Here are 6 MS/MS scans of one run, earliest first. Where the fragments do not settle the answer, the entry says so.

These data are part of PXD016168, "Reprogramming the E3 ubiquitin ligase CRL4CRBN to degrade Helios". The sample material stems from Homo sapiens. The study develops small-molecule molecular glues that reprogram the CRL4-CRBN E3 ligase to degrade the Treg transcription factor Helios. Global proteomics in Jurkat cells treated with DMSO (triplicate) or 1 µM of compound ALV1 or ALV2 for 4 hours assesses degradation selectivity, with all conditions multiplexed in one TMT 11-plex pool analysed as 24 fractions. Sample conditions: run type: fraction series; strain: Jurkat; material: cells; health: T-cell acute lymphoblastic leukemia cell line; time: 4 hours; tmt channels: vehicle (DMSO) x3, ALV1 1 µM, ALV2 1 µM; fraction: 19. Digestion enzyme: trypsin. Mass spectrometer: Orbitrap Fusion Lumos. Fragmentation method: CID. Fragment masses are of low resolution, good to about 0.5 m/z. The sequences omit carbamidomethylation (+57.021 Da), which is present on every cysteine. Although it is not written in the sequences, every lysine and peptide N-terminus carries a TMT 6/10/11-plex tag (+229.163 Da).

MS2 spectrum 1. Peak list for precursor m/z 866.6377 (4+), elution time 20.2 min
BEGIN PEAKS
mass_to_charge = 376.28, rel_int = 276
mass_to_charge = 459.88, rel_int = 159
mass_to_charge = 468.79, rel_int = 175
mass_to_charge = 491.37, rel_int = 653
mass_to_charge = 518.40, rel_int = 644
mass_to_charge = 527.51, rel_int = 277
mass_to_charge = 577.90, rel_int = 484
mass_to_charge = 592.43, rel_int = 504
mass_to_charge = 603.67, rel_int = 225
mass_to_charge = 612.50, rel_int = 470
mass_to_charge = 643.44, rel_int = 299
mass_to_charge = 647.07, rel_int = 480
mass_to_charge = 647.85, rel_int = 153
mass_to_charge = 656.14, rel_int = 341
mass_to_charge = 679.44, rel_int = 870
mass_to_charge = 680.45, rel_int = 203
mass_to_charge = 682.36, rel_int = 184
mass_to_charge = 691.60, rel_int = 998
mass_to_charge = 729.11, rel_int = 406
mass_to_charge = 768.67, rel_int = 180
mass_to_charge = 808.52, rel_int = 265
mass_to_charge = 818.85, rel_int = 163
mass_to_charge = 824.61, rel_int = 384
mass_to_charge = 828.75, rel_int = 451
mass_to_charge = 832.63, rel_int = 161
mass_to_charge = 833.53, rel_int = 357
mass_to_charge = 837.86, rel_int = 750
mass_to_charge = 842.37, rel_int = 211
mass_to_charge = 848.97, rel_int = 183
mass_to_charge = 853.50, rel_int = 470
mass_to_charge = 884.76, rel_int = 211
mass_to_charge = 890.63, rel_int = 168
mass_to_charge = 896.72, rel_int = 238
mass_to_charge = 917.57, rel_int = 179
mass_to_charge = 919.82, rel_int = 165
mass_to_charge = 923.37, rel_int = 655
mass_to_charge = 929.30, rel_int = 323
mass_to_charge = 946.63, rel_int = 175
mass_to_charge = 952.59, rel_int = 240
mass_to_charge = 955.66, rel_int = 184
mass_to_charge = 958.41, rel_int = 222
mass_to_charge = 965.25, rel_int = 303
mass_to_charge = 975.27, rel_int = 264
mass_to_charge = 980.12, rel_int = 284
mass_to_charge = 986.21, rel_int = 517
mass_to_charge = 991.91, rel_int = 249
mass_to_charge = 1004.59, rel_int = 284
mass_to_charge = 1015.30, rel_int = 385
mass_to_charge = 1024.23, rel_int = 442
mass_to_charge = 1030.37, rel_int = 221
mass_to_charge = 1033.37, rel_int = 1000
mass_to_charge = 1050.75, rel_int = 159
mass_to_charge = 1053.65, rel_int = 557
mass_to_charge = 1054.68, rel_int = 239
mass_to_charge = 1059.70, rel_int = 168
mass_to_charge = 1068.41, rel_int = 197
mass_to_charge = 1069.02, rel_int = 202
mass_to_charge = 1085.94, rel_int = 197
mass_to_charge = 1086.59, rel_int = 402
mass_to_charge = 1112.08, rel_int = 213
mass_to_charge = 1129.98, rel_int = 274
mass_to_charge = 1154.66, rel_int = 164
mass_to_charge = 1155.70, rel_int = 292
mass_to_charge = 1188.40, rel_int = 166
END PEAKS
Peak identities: 808.52 -> y5, 952.59 -> y7, 832.63 -> y13^2+, 896.72 -> y14^2+, 1004.59 -> y16^2+, 1033.37 -> y17^2+, 1068.41 -> y18^2+, 1112.08 -> y19^2+, 1155.70 -> y20^2+, 853.50 -> b7, 1053.65 -> b9, 1154.66 -> b10, 965.25 -> b18^2+, 955.66 -> y16-98^2+, 1059.70 -> y18-18^2+, 376.28 -> y1 or a2, 491.37 -> y2 or b3, 592.43 -> y3 or b4, 679.44 -> y4 or b5, 842.37 -> precursor-98^4+, 1054.68 -> b9 M+1
Best match: SSSTSSSTVTSSAGSEQQNQSSS(ph)GSESTDK (35%); or SSSTSSSTVTSSAGSEQQNQSS(ph)SGSESTDK (30%); or SSSTSSSTVTSSAGSEQQNQSSSGS(ph)ESTDK (15%); or SSSTSSSTVTSSAGSEQQNQS(ph)SSGSESTDK (10%)
The site of the modification is ambiguous.
From protein: RING1 and YY1-binding protein (RYBP, Q8N488)

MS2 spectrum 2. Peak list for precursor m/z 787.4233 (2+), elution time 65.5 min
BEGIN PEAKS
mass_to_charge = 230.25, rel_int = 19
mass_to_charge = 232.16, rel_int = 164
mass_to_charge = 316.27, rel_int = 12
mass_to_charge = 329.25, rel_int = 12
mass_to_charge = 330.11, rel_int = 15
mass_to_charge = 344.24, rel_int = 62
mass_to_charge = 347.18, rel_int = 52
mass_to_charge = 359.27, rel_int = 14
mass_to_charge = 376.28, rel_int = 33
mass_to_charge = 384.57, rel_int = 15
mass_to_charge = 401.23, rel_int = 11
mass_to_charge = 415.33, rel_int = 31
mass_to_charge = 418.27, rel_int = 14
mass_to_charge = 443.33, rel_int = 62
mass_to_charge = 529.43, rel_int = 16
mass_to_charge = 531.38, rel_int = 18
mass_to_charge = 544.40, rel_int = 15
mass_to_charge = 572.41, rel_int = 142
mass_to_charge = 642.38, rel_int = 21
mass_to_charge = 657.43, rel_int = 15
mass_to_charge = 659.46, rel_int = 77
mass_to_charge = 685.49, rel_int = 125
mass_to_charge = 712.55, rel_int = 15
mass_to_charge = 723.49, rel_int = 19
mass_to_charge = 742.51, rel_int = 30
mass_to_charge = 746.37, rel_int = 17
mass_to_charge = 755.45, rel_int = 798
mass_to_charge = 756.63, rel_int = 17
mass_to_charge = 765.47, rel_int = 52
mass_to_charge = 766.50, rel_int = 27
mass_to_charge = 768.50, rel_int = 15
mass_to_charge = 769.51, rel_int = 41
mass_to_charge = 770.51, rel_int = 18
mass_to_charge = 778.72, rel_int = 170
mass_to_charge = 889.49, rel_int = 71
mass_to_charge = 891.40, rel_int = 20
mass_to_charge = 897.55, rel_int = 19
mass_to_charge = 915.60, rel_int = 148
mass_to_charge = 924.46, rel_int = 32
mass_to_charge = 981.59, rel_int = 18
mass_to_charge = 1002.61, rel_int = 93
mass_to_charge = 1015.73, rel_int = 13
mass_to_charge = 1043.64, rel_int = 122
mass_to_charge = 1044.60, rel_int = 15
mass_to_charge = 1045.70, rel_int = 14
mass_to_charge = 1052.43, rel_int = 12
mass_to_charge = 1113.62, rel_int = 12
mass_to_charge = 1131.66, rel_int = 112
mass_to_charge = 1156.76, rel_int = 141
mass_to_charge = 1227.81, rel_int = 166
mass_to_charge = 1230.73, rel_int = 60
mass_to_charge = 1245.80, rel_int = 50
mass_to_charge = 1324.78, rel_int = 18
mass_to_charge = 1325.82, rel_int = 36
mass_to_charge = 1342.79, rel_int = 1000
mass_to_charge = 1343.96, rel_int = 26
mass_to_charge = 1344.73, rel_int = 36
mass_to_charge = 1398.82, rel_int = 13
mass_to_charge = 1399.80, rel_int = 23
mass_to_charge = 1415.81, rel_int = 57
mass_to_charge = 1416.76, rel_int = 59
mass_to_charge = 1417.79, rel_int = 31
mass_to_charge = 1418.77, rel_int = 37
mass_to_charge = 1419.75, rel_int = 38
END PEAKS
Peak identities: 232.16 -> y2, 347.18 -> y3, 418.27 -> y4, 531.38 -> y5, 659.46 -> y6, 889.49 -> y8, 1002.61 -> y9, 1131.66 -> y10, 1230.73 -> y11, 344.24 -> b1, 443.33 -> b2, 572.41 -> b3, 685.49 -> b4, 915.60 -> b6, 1043.64 -> b7, 1156.76 -> b8, 1227.81 -> b9, 1342.79 -> b10, 1399.80 -> b11, 642.38 -> y6-17, 769.51 -> b5-17, 1324.78 -> b10-18, 1325.82 -> b10-17, 415.33 -> a2, 778.72 -> precursor-18^2+, 1044.60 -> b7 M+1, 1343.96 -> b10 M+1
Best match: NVEITEQLAN(deam)GR (99%)
Error: +0.6 ppm | Cleavages seen: 10 of 11 | From protein: ATPase family AAA domain-containing protein 2 (ATAD2, Q6PL18)

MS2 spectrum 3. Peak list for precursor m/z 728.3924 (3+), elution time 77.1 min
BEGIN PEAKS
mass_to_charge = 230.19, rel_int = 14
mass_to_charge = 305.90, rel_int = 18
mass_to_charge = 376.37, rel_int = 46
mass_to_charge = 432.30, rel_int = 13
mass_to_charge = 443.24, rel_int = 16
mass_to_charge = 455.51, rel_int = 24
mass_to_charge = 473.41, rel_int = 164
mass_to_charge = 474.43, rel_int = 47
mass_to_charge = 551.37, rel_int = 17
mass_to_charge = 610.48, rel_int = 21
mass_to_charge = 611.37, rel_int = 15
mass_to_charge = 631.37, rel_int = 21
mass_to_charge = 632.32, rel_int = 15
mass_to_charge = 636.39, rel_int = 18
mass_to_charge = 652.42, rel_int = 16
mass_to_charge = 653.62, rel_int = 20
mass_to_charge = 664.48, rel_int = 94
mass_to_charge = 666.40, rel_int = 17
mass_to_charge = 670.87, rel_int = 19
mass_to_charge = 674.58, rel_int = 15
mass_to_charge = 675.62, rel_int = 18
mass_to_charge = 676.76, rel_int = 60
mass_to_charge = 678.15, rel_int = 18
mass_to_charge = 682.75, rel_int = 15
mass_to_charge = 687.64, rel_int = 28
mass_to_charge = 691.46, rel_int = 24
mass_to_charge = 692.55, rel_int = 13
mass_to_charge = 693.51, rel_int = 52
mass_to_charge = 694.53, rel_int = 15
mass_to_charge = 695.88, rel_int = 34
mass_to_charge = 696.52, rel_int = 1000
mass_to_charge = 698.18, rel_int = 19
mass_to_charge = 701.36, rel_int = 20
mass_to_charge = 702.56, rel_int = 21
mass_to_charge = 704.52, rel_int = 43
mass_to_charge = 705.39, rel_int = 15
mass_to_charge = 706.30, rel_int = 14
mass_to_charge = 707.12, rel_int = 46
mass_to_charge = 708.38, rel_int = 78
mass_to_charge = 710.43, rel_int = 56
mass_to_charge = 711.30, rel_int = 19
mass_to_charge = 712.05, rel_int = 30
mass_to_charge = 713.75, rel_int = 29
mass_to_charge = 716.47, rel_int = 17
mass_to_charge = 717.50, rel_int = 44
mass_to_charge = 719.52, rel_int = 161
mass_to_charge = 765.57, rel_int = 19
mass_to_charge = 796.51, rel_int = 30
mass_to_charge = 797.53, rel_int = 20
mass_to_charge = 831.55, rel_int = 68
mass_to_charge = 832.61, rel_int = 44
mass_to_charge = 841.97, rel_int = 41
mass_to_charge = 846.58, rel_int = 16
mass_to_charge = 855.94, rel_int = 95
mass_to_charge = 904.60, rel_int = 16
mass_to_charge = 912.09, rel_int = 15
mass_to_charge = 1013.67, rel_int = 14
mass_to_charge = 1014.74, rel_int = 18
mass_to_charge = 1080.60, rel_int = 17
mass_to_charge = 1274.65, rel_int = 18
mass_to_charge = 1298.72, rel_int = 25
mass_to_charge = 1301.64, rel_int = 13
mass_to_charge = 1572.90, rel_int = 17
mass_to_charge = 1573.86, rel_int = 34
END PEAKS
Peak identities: 376.37 -> y1, 473.41 -> y2, 610.48 -> y3, 796.51 -> y5, 676.76 -> y10^2+, 1274.65 -> b10, 1573.86 -> b13, 855.94 -> b14^2+, 474.43 -> y2 M+1, 797.53 -> y5 M+1
Best match: MVN(deam)GVTPSEELGEHPK (45%); or MVNGVTPSEELGEHPK picked at isotope +1 (30%)
A deamidated peptide is hard to tell from a heavier isotope of the unmodified one.

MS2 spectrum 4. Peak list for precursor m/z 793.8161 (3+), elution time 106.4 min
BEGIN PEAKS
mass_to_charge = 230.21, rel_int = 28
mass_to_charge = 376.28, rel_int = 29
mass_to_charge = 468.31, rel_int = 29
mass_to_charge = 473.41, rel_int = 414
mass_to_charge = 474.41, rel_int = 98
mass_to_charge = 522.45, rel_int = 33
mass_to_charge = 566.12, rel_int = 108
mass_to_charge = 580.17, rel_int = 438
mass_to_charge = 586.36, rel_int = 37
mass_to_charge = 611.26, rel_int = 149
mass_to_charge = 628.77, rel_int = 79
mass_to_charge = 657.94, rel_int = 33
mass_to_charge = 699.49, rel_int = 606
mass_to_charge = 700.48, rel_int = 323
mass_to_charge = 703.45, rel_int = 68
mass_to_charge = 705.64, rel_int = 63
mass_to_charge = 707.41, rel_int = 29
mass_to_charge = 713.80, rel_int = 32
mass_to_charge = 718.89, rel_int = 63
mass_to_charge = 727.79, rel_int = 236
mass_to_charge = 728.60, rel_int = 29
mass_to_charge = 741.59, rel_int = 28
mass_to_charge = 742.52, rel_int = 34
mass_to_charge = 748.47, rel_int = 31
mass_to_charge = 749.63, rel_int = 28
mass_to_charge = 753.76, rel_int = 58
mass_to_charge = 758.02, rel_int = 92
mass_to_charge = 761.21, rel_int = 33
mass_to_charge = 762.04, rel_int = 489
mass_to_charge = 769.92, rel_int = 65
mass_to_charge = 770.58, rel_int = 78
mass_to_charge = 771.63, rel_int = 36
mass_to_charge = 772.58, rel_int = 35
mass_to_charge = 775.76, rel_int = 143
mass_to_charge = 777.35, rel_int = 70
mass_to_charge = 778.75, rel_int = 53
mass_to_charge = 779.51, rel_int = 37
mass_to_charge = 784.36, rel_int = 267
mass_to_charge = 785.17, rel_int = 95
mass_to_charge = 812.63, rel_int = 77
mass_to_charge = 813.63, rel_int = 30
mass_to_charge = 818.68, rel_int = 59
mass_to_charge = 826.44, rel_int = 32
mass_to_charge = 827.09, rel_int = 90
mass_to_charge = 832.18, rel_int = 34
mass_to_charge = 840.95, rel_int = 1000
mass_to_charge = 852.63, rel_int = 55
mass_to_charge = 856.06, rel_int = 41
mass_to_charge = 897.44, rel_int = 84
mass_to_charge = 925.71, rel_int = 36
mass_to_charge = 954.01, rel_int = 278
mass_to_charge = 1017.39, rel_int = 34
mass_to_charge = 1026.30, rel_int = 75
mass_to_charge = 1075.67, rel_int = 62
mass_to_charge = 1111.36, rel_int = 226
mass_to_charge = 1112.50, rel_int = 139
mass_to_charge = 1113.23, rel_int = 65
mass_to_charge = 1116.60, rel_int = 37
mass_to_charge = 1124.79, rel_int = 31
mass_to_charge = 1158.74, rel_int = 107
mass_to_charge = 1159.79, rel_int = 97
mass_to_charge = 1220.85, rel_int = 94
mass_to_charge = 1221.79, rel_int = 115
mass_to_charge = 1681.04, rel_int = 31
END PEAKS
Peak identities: 376.28 -> y1, 473.41 -> y2, 699.49 -> y4, 812.63 -> y5, 925.71 -> y6, 1220.85 -> y9, 611.26 -> y9^2+, 897.44 -> y12^2+, 586.36 -> b3, 1158.74 -> b6, 580.17 -> b6^2+, 628.77 -> b7^2+, 727.79 -> b9^2+, 840.95 -> b11^2+, 954.01 -> b13^2+, 784.36 -> b10^2+ or b5-17, 474.41 -> y2 M+1, 700.48 -> y4 M+1, 813.63 -> y5 M+1, 1159.79 -> b6 M+1
Best match: VQESQKPPTLIPEPK picked at isotope +1 (60%); or VQESQ(deam)KPPTLIPEPK (35%)
A deamidated peptide is hard to tell from a heavier isotope of the unmodified one.
From protein: Probable JmjC domain-containing histone demethylation protein 2C (JMJD1C, Q15652)

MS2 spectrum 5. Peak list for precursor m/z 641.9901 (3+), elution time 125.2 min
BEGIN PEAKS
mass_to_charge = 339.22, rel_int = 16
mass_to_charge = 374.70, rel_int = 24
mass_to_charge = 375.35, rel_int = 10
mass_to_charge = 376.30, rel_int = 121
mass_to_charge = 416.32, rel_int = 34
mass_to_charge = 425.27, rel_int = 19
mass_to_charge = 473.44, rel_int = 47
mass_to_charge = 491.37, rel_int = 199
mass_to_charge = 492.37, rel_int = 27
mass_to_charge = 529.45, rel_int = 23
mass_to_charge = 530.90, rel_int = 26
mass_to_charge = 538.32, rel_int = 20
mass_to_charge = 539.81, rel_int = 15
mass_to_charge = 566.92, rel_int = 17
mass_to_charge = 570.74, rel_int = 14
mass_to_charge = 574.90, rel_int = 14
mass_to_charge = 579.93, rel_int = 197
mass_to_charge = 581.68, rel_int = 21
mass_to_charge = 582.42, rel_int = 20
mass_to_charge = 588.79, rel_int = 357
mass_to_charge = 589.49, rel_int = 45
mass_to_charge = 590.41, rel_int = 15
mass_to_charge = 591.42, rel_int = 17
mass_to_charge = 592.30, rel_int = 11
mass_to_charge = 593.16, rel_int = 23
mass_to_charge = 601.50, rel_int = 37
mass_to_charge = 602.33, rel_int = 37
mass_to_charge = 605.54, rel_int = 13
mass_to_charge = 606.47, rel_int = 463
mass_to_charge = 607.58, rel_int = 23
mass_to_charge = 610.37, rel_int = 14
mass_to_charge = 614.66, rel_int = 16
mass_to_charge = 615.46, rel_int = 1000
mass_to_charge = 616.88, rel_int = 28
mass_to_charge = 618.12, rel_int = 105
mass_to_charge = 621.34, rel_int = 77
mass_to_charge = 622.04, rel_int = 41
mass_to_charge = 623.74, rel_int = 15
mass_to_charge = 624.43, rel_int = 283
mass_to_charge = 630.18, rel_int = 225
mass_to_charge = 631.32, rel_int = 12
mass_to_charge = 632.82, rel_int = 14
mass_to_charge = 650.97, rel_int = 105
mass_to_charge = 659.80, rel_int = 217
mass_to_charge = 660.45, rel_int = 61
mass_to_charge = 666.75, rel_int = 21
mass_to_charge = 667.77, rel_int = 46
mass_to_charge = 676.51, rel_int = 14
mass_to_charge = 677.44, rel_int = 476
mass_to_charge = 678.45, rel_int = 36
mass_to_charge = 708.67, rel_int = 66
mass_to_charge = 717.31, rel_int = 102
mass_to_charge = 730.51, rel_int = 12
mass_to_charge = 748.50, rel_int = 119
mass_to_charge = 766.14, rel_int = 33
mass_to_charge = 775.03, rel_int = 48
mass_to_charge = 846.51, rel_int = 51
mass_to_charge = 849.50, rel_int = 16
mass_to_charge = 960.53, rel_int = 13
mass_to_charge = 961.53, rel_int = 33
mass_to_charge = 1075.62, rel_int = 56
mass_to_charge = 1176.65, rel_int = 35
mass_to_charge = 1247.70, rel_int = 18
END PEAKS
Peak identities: 376.30 -> y1, 491.37 -> y2, 606.47 -> y3, 677.44 -> y4, 748.50 -> y5, 374.70 -> y5^2+, 849.50 -> y6, 846.51 -> b5, 961.53 -> b6, 1075.62 -> b7, 538.32 -> b7^2+, 1176.65 -> b8, 588.79 -> b8^2+, 1247.70 -> b9, 659.80 -> b10^2+, 717.31 -> b11^2+, 775.03 -> b12^2+, 416.32 -> y6-18^2+, 530.90 -> y8-18^2+, 579.93 -> b8-18^2+, 615.46 -> b9-18^2+, 650.97 -> b10-18^2+, 492.37 -> y2 M+1, 607.58 -> y3 M+1, 678.45 -> y4 M+1
Best match: LGEMWN(deam)NTAADDK (55%); or LGEMWNN(deam)TAADDK (40%)
The site of the modification is ambiguous.

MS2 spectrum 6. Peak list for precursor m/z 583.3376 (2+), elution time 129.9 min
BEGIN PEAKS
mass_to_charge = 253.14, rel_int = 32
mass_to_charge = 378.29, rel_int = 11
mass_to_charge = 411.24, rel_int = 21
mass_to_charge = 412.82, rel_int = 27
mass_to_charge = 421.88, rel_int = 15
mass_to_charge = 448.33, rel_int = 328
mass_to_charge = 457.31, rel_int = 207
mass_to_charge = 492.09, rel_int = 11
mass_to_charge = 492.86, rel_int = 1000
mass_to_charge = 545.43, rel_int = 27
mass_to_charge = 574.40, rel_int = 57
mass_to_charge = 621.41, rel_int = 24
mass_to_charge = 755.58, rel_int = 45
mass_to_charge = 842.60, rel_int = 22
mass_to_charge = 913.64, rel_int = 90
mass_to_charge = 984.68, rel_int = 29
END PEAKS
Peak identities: 253.14 -> y2, 411.24 -> y4, 621.41 -> y6, 545.43 -> b3, 755.58 -> b5, 842.60 -> b6, 913.64 -> b7, 984.68 -> b8, 574.40 -> precursor-18^2+
Best match: TLTPISAAY (90%)
Error: +1.1 ppm | Cleavages seen: 5 of 8 | From protein: Bifunctional purine biosynthesis protein ATIC (ATIC, P31939)